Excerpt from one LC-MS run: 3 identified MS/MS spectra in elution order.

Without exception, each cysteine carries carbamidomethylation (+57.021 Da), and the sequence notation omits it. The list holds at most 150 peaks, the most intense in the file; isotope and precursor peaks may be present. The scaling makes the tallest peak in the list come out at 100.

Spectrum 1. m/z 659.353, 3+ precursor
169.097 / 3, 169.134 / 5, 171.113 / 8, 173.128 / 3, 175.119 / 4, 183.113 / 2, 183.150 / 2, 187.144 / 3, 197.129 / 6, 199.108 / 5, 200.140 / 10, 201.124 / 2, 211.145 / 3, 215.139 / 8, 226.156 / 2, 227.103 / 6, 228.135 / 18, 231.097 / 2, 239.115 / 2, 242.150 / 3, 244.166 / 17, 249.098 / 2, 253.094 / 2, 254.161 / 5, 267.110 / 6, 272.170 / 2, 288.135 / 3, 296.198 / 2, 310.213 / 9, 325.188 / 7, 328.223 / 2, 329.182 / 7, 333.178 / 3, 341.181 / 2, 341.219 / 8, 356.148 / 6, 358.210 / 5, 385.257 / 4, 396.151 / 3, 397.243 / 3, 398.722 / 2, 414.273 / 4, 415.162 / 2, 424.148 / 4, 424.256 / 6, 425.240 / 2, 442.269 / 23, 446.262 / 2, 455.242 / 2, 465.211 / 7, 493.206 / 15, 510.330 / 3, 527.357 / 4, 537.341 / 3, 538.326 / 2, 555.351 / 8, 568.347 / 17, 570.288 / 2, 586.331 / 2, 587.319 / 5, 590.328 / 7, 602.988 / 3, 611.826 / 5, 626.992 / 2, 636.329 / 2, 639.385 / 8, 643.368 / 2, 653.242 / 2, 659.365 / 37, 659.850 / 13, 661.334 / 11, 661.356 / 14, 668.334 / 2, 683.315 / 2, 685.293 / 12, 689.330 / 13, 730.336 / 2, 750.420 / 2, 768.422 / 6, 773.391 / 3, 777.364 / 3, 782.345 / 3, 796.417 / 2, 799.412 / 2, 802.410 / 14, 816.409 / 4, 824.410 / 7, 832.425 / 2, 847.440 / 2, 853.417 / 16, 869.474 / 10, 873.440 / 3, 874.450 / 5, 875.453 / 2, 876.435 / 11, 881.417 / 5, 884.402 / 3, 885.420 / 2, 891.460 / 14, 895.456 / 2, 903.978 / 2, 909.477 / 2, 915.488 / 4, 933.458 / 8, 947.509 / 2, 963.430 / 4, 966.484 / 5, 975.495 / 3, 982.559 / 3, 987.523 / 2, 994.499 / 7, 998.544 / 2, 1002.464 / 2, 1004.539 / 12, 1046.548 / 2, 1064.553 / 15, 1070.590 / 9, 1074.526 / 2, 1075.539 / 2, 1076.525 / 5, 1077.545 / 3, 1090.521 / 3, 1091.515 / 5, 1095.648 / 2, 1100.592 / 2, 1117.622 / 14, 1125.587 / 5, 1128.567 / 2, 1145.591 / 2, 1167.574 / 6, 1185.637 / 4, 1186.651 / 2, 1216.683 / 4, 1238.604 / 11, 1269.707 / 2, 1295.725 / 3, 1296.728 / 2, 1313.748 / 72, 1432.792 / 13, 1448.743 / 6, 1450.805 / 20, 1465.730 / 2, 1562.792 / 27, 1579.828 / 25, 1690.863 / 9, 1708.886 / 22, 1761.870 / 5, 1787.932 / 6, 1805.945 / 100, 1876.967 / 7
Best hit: VAPEEHPVLLTEAPLNPK + a sodium ion in place of a proton (+21.982 Da) (site open)
Match probability: 90%
Annotation: y2 (244.166) | y3 (358.210) | y5 (568.347) | y6 (639.385) | y7 (768.422) | y8 (869.474) | y9 (982.559) | y10 (1095.648) | y15 (1708.886) | y16 (1805.945) | y17 (1876.967) | b2 (171.113) | b6 (685.293) | b7 (782.345) | b8 (881.417) | b9 (994.499) | y2-18 (226.156) | y3-17 (341.181) | y7-18 (750.420) | y16-18 (1787.932) | a8 (853.417) | PVL internal (310.213) | PLN internal (325.188) | LLT internal (328.223)

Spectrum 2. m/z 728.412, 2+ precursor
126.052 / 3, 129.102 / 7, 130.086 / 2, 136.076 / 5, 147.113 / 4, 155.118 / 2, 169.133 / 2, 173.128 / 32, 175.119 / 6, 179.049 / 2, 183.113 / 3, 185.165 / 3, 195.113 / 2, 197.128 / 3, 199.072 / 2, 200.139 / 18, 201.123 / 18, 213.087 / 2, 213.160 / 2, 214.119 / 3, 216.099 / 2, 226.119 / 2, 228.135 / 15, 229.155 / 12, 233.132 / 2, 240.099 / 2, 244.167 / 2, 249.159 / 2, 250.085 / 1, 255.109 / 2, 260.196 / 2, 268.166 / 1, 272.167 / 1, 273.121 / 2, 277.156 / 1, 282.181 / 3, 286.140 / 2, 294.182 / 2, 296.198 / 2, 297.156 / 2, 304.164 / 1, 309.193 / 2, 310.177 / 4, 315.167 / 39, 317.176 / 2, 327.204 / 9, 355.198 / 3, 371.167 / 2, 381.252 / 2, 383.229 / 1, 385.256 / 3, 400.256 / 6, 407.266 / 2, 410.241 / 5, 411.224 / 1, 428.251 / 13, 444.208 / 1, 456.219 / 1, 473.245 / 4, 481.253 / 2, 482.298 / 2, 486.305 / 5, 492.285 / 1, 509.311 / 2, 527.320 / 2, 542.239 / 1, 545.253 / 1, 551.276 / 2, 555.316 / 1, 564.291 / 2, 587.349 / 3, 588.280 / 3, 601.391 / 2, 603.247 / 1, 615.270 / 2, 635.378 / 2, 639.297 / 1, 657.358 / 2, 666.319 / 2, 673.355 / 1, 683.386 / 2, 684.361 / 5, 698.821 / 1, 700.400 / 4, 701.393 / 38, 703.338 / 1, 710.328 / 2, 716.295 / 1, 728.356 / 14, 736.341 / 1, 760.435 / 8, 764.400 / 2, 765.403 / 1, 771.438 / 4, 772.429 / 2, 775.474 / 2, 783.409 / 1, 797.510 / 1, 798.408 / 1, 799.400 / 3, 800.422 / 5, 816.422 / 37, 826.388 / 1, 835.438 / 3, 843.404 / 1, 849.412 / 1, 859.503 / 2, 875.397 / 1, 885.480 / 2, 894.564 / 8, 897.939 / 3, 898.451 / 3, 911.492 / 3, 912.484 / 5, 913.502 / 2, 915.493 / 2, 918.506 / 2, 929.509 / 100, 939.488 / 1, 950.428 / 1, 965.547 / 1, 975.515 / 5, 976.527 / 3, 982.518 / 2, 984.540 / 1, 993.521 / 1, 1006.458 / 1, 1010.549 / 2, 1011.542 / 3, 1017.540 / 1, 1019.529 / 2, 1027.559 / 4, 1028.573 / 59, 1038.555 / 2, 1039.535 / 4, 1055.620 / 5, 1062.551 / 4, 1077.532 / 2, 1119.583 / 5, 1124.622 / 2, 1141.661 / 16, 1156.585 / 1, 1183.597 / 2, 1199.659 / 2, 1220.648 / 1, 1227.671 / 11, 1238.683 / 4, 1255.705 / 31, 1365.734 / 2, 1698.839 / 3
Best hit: TVNLVLDNTTRPL
Match probability: 99%
Order not shown by the fragments: T1-V2, P12-L13
Annotation: y2 (229.155) | y3 (385.256) | y4 (486.305) | y5 (587.349) | y6 (701.393) | y7 (816.422) | y8 (929.509) | y9 (1028.573) | y10 (1141.661) | y11 (1255.705) | b2 (201.123) | b3 (315.167) | b4 (428.251) | b5 (527.320) | b11 (1227.671) | y6-18 (683.386) | y6-17 (684.361) | y7-18 (798.408) | y7-17 (799.400) | y8-18 (911.492) | y8-17 (912.484) | y9-17 (1011.542) | y10-17 (1124.622) | y11-17 (1238.683) | b2-18 (183.113) | b3-18 (297.156) | b4-18 (410.241) | b4-17 (411.224) | b5-18 (509.311) | a2 (173.128) | a4 (400.256) | LV-28 internal (185.165) | NL-28 internal (200.139) | LV internal (213.160) | VN internal (214.119) | NT internal (216.099) | NL internal (228.135) | VNL internal (327.204) | LDNT internal (444.208) | NTTR internal (473.245)

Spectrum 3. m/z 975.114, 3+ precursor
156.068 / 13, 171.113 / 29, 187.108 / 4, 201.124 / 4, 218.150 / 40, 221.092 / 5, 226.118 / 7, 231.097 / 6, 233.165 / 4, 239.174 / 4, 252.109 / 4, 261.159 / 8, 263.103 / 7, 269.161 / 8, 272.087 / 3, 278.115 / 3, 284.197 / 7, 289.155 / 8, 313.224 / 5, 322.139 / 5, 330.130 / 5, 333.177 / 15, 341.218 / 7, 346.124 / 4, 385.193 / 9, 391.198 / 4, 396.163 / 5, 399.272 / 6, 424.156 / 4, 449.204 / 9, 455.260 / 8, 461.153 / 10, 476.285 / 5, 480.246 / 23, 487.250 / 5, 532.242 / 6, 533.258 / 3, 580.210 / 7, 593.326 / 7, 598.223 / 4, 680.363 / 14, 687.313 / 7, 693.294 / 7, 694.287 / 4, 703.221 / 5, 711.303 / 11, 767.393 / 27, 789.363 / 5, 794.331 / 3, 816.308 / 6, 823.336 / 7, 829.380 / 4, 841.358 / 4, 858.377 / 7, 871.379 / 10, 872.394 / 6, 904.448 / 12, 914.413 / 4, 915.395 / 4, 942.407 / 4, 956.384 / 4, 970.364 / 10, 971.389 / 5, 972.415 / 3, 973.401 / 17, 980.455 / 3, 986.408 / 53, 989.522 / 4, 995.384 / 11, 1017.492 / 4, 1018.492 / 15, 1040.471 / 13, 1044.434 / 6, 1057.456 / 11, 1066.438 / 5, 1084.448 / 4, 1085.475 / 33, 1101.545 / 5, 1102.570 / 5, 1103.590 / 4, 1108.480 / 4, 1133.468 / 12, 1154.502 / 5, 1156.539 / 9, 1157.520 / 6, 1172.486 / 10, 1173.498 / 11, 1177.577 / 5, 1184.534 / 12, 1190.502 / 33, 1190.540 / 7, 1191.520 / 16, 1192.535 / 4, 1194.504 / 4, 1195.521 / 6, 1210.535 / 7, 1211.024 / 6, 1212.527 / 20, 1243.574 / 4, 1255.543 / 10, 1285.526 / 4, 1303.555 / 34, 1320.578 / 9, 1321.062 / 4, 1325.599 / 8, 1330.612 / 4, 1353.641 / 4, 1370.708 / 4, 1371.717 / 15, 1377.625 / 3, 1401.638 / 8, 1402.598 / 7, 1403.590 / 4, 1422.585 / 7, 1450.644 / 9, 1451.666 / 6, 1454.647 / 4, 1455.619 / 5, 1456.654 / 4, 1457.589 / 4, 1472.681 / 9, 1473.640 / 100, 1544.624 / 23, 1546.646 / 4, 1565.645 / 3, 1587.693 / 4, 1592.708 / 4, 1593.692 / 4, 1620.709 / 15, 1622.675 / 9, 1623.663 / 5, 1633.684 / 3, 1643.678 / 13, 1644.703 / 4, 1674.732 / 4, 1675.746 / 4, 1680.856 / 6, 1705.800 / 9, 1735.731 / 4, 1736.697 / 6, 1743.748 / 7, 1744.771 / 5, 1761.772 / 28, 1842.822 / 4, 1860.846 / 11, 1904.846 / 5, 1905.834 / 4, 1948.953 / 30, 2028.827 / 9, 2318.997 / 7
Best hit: GILGYTEDDVVSSDFIGDNHSSIFDAK, carrying a sodium ion in place of a proton (+21.982 Da) at an undetermined site
Match probability: 90%
Annotation: y2 (218.150) | y3 (333.177) | y4 (480.246) | y5 (593.326) | y6 (680.363) | y7 (767.393) | y8 (904.448) | y9 (1018.492) | y11 (1212.527) | y12 (1325.599) | y13 (1472.681) | y14 (1587.693) | y15 (1674.732) | y16 (1761.772) | y17 (1860.846) | y18^2+ (980.455) | y21 (2318.997) | y22^2+ (1210.535) | y24^2+ (1320.578) | b2 (171.113) | b3 (284.197) | b4 (341.218) | b14 (1451.666) | y2-17 (201.124) | y11-18 (1194.504) | y16-18 (1743.748) | y16-18^2+ (872.394) | y17-18 (1842.822) | a4 (313.224) | GYT internal (322.139) | DDV internal (330.130) | TED internal (346.124) | TEDD internal (461.153) | y15 isotope (1675.746)

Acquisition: Sample conditions: organism: Cuerna striata; material: spermatostyles (pooled from several males); extract: SDS-PAGE gel slice, in-gel tryptic digest; fraction: gel slice 4. Digestion of the proteins employed trypsin. Instrument = Orbitrap Fusion Lumos.